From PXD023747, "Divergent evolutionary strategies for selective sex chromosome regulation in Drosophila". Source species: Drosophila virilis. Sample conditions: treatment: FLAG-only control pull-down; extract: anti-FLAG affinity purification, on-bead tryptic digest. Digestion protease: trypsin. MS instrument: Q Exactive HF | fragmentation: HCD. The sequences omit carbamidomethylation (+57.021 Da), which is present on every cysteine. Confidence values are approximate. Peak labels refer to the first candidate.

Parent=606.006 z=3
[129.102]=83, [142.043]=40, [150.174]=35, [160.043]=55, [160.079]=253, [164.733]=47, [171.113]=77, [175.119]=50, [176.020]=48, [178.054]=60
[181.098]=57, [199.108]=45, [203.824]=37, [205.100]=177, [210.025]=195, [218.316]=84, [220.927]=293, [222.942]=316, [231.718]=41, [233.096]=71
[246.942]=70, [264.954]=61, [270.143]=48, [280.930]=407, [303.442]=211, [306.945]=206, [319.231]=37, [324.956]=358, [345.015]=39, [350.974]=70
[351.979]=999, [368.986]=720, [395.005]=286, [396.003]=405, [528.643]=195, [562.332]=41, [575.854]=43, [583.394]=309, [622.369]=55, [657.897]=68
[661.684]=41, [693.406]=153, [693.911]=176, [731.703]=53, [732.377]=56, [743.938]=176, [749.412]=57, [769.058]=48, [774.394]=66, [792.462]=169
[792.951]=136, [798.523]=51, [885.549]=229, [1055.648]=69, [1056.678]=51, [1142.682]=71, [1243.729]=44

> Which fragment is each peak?
175.12 = y1 +R, 583.39 = y5, 798.52 = y7 +SK, 885.55 = y8 +S, 1055.65 = y10 +GI, 1142.68 = y11 +S, 1243.73 = y12 +T, 622.37 = y12++, 657.90 = y13++ +A, 693.41 = y14++ +A, 743.94 = y15++ +T, 792.46 = y16++ +P, 528.64 = y16+++, 233.10 = b2 +MT, 205.10 = a2, 270.14 = internal-PTA, 693.91 = y14++ isotope

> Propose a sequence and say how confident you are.
MTPTAATSGISSKPVLVR
Match confidence: 0.99